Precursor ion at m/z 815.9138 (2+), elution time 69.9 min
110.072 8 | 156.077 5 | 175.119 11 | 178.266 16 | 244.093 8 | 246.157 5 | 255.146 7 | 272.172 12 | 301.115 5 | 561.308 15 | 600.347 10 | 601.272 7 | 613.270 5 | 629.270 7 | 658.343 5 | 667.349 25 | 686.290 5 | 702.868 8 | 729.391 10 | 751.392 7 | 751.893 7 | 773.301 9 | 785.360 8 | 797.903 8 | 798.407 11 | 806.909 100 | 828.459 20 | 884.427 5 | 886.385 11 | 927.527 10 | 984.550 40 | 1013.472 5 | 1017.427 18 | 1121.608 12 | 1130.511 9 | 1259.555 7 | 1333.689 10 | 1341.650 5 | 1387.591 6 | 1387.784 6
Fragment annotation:
imm H: 110.072
y1: 175.119
y2-NH3: 255.146
y2: 272.172
y10++: 561.308
y5: 600.347
b6-H2O: 629.270
y12-H2O++: 658.343
y12++: 667.349
b7-H2O: 686.290
y13++: 702.868
y6: 729.391
y14++: 751.392
y14++ 13C: 751.893
b8-H2O: 785.360
p-H2O++: 806.909
y7: 828.459
b9-H2O: 884.427
y8: 927.527
y9: 984.550
b10-H2O: 1013.472
y10: 1121.608
y12: 1333.689
b13-H2O: 1341.650
Matches:
- EPAPDHGVVESQLPR (0.99)
Molecular formula: C70H111N21O24; Precursor error: +1.2 ppm; Bonds covered: 11 of 14; Neutral mass: 1629.813 Da
Likely interfering peptide: NEGAEIMLC[Carbamidomethyl]HDADR, charge 2, m/z 815.85; its peaks: b2 244.093, b3 301.115, y5 613.270, y6 773.301, y7 886.385, y8 1017.427, y9 1130.511, y10 1259.555

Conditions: Organism of origin: Rhizobium etli CFN 42. Experimental condition: strain: CFN42; material: free-living cells; setting: free-living culture; time: 6 h growth; medium: minimal medium with ammonium chloride and succinate. Digest: trypsin. These are HCD spectra acquired on LTQ.